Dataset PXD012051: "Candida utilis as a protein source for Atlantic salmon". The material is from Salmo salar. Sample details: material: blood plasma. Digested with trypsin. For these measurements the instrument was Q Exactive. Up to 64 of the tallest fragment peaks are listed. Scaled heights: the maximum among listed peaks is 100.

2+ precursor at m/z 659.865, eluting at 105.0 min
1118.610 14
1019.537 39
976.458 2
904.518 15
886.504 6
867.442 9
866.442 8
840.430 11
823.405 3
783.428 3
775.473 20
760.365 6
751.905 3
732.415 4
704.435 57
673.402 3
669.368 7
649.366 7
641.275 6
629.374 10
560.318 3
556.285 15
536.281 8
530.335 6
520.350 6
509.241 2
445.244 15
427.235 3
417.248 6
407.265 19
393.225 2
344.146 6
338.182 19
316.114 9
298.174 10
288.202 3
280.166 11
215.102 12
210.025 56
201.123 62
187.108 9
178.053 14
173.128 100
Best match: SLVDEAPSLFLK
How sure: 99%
Modifications: none | Monoisotopic mass: 1317.7180 Da | Share of listed intensity explained: 65% | Bond coverage: 7 of 11 | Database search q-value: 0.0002 | From protein: Venom factor isoform X1 (LOC106592053, A0ABM3DZ83) | Observed mass: 1317.715 Da
Peaks accounted for:
* 173.128 = a(2)
* 187.108 = VD-CO internal
* 201.123 = b(2)
* 215.102 = VD internal
* 280.166 = PSL-H2O internal
* 298.174 = PSL internal
* 316.114 = DEA internal
* 344.146 = VDE internal
* 407.265 = y(3)
* 445.244 = PSLF internal
* 520.350 = y(4)
* 704.435 = y(6)
* 775.473 = y(7)
* 886.504 = y(8)-H2O
* 904.518 = y(8)
* 1019.537 = y(9)
* 1118.610 = y(10)